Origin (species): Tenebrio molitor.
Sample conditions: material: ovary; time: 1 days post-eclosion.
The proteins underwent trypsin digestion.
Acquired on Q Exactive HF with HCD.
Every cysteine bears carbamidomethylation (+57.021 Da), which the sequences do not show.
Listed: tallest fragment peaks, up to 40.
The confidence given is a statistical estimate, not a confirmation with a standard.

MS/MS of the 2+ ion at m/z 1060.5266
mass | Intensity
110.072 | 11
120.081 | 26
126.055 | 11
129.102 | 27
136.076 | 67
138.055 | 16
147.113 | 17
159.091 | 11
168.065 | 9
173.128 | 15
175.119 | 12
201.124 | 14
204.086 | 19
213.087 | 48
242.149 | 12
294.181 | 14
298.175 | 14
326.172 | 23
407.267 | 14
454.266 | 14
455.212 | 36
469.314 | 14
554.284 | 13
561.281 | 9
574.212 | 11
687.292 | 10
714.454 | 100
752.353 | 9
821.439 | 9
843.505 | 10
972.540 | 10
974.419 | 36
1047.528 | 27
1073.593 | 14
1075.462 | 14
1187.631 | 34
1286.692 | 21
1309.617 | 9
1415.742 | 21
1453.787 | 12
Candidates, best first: {"ESYPDIEVNTEEPPLLFK": "near certain, 99%"}
Mods: none; Formula: C97H146N20O33; Mass error: +1.2 ppm; Matched intensity: 63%; Bonds covered: 10 of 17; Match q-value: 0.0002; Taxon: Tenebrio molitor; Measured neutral mass: 2119.039 Da; Stretches of unproven order: E1-I6, P13-L15
Peak labels: 147.113: y1; 294.181: y2; 407.267: y3; 714.454: y6; 843.505: y7; 972.540: y8; 1073.593: y9; 1187.631: y10; 1286.692: y11; 1415.742: y12; 129.102: y1-18; 574.212: b5-18; 687.292: b6-18; 213.087: PD internal; 326.172: PDI internal; 455.212: PDIE internal; 554.284: PDIEV internal; 120.081: immonium F; 136.076: immonium Y